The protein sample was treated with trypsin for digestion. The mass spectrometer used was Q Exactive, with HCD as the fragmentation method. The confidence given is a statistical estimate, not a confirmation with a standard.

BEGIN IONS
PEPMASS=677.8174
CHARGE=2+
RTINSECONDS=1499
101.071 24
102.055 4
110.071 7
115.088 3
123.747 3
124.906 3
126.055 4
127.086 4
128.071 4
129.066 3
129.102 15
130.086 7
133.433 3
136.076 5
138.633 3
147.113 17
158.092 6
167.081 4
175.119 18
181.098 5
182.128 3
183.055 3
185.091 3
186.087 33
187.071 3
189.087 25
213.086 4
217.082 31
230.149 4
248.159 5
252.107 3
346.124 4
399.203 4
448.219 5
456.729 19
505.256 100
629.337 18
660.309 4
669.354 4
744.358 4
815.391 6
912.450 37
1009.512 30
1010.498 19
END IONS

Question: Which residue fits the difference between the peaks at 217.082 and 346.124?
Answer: They sit 129.042 apart, and that matches glutamate (E) (residue mass 129.043).

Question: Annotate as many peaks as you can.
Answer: 175.12 = y1; 629.34 = y6; 744.36 = y7; 815.39 = y8; 912.45 = y9; 456.73 = y9++; 1009.51 = y10; 505.26 = y10++; 217.08 = b2; 346.12 = b3; 158.09 = y1-NH3; 399.20 = y8-H2O++; 448.22 = y9-NH3++; 189.09 = a2; 187.07 = AD internal; 102.06 = immonium E

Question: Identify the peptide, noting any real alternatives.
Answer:
1) SEEPPADNSGPVR, probability 0.99

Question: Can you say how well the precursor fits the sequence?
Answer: The mass error is +3.1 ppm, as the calculated m/z is 677.8153.

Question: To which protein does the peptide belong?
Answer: protein disulfide-isomerase (D9Q98_000943, A0A9D4TZ60), residues 359 to 371.

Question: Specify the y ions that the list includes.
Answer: y1, y6, y7, y8, y9 and y10.